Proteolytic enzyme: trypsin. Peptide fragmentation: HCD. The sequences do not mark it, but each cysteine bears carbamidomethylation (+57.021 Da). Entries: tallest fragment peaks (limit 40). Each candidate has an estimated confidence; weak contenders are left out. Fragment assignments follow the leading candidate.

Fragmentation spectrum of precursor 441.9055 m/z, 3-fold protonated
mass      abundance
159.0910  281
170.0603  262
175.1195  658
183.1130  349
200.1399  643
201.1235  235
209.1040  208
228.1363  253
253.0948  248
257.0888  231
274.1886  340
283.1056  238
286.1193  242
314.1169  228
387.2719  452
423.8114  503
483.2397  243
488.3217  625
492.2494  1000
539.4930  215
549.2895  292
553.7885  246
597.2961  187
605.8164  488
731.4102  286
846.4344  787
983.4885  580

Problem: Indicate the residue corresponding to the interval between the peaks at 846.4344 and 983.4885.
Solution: The spacing of 137.0541 matches histidine (H), whose residue mass is 137.0589.

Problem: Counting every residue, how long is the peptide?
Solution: 11 residues long.

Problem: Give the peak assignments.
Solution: 175.1195 [y1], 274.1886 [y2], 387.2719 [y3], 488.3217 [y4], 731.4102 [y6], 846.4344 [y7], 983.4885 [y8], 492.2494 [y8(2+)], 605.8164 [y10(2+)], 228.1363 [b2], 483.2397 [y8-H2O(2+)], 597.2961 [y10-NH3(2+)], 200.1399 [a2], 253.0948 [internal-HD]

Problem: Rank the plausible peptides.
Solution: INIHDNETIVR
Assignment confidence: 99%

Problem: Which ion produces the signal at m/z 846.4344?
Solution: The identity of the m/z 846.4344 peak is y7: the last 7 residues (DNETIVR), charge 1+.